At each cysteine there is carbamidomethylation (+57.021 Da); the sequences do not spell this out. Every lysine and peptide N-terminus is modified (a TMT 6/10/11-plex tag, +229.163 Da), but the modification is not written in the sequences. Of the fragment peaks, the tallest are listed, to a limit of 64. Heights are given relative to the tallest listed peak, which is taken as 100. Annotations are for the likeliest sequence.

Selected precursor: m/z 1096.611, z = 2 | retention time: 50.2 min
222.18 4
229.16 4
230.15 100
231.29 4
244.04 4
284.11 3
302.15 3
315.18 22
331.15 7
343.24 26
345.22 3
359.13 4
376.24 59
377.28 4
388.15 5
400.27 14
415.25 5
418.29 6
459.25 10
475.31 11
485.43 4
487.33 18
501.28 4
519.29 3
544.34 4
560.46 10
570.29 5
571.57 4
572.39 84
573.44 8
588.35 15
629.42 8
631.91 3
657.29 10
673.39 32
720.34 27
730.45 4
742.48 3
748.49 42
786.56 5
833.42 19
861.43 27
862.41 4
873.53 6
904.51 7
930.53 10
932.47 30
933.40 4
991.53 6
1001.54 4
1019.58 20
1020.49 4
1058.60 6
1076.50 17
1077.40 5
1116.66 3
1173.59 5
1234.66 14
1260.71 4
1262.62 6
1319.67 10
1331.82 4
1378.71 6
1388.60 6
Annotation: y1 = 376.24 | y2 = 475.31 | y3 = 572.39 | y4 = 673.39 | y5 = 786.56 | y6 = 873.53 | y7 = 930.53 | y8 = 1116.66 | y9 = 1173.59 | y10 = 1260.71 | y11 = 1331.82 | b1 = 343.24 | b2 = 400.27 | b3 = 487.33 | b4 = 588.35 | b5 = 748.49 | b6 = 861.43 | b7 = 932.47 | b8 = 1019.58 | b9 = 1076.50 | b10 = 1262.62 | b11 = 1319.67 | y11-H2O++ = 657.29 | b4-H2O = 570.29 | b5-H2O = 730.45 | b8-H2O = 1001.54 | b9-H2O = 1058.60 | b12-H2O = 1388.60 | a1 = 315.18 | a3 = 459.25 | a4 = 560.46 | a5 = 720.34 | a6 = 833.42 | a7 = 904.51 | a8 = 991.53 | a10 = 1234.66 | a12 = 1378.71 | y1 13C = 377.28 | y3 13C = 573.44 | b6 13C = 862.41 | b7 13C = 933.40 | b8 13C = 1020.49 | b9 13C = 1077.40
Best hit: LGSTCLASGWGSITPVK, probability 99%
Molecular formula: C92[13C]8H164N22[15N]2O28S; Bond coverage: 16 of 16; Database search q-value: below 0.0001; Protein: Kallikrein-1 (Klk1, P15947); Measured neutral mass: 2191.207 Da; Order not fixed by the main ion series: none

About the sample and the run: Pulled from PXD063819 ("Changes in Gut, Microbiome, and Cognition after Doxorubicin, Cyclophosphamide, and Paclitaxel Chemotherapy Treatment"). Sample source (organism): Mus musculus. Proteolysis: trypsin. Mass spectrometer: Orbitrap Eclipse. The fragment scans are low resolution (about ±0.5 m/z).